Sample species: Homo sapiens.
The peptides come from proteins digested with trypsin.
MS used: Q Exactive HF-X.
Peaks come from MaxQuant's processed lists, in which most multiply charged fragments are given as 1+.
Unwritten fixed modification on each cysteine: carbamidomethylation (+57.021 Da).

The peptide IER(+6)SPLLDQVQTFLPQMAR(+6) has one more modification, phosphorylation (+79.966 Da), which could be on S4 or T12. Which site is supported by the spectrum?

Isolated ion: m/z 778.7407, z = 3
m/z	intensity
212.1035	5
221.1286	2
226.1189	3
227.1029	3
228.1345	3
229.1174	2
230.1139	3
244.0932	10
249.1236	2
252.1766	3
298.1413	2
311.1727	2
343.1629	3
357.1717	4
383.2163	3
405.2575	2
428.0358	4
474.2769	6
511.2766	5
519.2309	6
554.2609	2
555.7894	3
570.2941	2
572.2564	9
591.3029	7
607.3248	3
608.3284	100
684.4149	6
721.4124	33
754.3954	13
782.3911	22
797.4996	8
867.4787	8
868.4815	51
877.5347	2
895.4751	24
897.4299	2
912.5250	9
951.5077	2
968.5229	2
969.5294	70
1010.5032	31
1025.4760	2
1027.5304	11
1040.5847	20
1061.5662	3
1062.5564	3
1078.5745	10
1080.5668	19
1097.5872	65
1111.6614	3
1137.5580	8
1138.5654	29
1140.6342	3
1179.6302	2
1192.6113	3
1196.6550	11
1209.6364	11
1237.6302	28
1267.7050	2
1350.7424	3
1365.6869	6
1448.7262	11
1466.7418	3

The evidence from y8 at 969.5294, b8 at 1010.5032 and y9 at 1097.5872 fits S4 and not T12. Position of the modification: S4. Written out: IER(+6)S(ph)PLLDQVQTFLPQMAR(+6).

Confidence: 0.99
Annotated peaks: 212.1035: QT-H2O internal, 221.1286: TF-CO internal, 226.1189: PQ internal, 228.1345: QV internal, 229.1174: LD internal, 230.1139: QT internal, 244.0932: DQ internal, 249.1236: TF internal, 252.1766: y2, 343.1629: DQV internal, 383.2163: y3, 405.2575: b3, 474.2769: b4-H3PO4, 511.2766: y4, 572.2564: b4, 591.3029: y5-NH3, 608.3284: y5, 684.4149: b6-H3PO4, 721.4124: y6, 754.3954: a6, 782.3911: b6, 797.4996: b7-H3PO4, 867.4787: a7, 868.4815: y7, 895.4751: b7, 912.5250: b8-H3PO4, 969.5294: y8, 1010.5032: b8, 1040.5847: b9-H3PO4, 1080.5668: y9-NH3, 1097.5872: y9, 1138.5654: b9, 1179.6302: y10-NH3, 1196.6550: y10, 1209.6364: a10, 1237.6302: b10, 1267.7050: b11-H3PO4, 1365.6869: b11, 1448.7262: b12-H2O, 1466.7418: b12